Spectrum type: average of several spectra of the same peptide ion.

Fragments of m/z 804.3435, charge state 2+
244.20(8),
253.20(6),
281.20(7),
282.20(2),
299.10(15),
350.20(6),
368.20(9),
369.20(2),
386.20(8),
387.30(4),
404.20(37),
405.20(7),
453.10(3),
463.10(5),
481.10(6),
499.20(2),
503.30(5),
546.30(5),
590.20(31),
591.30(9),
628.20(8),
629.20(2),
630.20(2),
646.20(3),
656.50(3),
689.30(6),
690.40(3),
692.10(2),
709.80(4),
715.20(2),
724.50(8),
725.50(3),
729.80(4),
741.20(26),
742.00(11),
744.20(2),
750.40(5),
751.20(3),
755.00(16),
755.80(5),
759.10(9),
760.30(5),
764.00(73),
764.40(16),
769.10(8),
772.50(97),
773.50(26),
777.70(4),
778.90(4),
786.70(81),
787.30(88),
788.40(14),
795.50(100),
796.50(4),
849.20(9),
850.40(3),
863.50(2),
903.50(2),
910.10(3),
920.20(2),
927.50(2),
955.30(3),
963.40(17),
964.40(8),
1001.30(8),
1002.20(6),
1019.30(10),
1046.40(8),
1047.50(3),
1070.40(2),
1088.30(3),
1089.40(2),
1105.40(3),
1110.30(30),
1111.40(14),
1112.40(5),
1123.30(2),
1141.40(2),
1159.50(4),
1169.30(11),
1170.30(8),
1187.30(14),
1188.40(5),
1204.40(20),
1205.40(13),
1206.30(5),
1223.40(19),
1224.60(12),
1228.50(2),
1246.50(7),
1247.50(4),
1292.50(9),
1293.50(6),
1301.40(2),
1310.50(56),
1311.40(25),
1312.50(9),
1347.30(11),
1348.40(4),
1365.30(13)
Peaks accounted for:
* 244.20 = y2
* 386.20 = y3-H2O
* 404.20 = y3
* 405.20 = y3 isotope
* 503.30 = y4
* 590.20 = y5
* 591.30 = y5 isotope
* 689.30 = y6
* 690.40 = y6 isotope
* 724.50 = y12^2
* 741.20 = b6-H2O
* 759.10 = b6
* 795.50 = prec-H2O^2
* 849.20 = y7
* 963.40 = y8
* 964.40 = y8 isotope
* 1001.30 = b8-NH3
* 1088.30 = b9-NH3
* 1089.40 = b9-NH3 isotope
* 1105.40 = b9
* 1110.30 = y9
* 1111.40 = y9 isotope
* 1187.30 = b10-NH3
* 1188.40 = b10-NH3 isotope
* 1204.40 = b10
* 1205.40 = b10 isotope
* 1223.40 = y10
* 1224.60 = y10 isotope
* 1292.50 = y11-H2O
* 1310.50 = y11
* 1311.40 = y11 isotope
Top hit: C[+57.0215]HSIM[+15.9949]NC[+57.0215]VSVC[+57.0215]PK
Est. probability: 0.99
Lower-ranked matches: n/a
Molecular formula: C63H106N20O21S4
Matched intensity: 43%
Species: Escherichia coli

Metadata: Derived from Escherichia coli. Dissociation method: CID. Expect fragment mass errors of up to 0.5 m/z.